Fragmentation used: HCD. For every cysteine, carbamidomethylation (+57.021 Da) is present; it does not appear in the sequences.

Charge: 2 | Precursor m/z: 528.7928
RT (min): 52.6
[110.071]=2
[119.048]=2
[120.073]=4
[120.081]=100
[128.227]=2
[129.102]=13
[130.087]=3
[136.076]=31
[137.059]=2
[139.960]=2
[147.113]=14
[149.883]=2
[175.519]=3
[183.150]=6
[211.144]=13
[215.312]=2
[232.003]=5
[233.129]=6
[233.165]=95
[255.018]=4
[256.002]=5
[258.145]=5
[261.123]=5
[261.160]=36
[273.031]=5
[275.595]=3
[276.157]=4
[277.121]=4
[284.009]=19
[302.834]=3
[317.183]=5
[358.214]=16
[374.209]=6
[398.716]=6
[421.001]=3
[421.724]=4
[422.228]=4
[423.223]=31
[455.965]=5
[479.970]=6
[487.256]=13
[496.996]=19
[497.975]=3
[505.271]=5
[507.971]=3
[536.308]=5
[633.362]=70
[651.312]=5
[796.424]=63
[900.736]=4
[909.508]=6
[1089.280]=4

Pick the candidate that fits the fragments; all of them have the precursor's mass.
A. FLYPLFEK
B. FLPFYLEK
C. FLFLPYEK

Option A.

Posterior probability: 0.99
Ion assignments: immonium F = 120.081; a2 = 233.165; y5 = 633.362; y6 = 796.424; b2 = 261.160; immonium Y = 136.076; y3 = 423.223; internal PLF = 358.214; y1 = 147.113; internal PLFE = 487.256; y1-H2O = 129.102; internal PL = 211.144; y6++ = 398.716; internal LYP = 374.209; y7 = 909.508; internal YP-CO = 233.129; internal PL-CO = 183.150; internal YP = 261.123; y4 = 536.308; y2-H2O = 258.145; y5++ = 317.183; y2 = 276.157; internal FE = 277.121; y1-NH3 = 130.087